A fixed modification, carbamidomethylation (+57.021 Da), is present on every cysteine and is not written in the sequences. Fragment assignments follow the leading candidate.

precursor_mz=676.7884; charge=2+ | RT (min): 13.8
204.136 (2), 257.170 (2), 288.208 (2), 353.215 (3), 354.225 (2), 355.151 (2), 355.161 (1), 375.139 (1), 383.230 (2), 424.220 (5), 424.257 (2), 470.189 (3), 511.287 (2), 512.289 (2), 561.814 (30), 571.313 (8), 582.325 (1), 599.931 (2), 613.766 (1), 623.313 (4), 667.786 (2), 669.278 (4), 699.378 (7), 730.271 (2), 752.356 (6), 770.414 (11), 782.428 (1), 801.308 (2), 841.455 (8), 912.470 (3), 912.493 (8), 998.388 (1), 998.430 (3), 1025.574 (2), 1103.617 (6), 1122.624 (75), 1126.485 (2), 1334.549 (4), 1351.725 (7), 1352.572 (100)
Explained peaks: 204.136 y2, 424.220 y4, 623.313 y6, 752.356 y7, 998.430 y9, 1126.485 y10, 355.161 b3, 470.189 b4, 730.271 b6, 801.308 b7, 667.786 precursor-H2O^2+, 1352.572 precursor
Rank 1: PEQDMEAQGYGK (confidence 0.90)
Elemental formula: C56H85N15O22S; Monoisotopic mass: 1351.5714 Da; Precursor mass error: -6.8 ppm; Explained intensity: 40%; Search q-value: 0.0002; Measured neutral mass: 1351.562 Da; Order taken from the database: P1-E2, G9-Y10, G11-K12

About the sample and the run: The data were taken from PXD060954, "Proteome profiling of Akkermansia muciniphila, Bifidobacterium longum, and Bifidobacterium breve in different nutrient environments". The analysed material came from Akkermansia muciniphila ATCC BAA-835. Conditions of this sample: strain: ATCC BAA-835; treatment: monoculture; medium: BHI base medium; material: cell pellet; time: 24 h. The digesting enzyme was trypsin. Instrument = timsTOF Pro.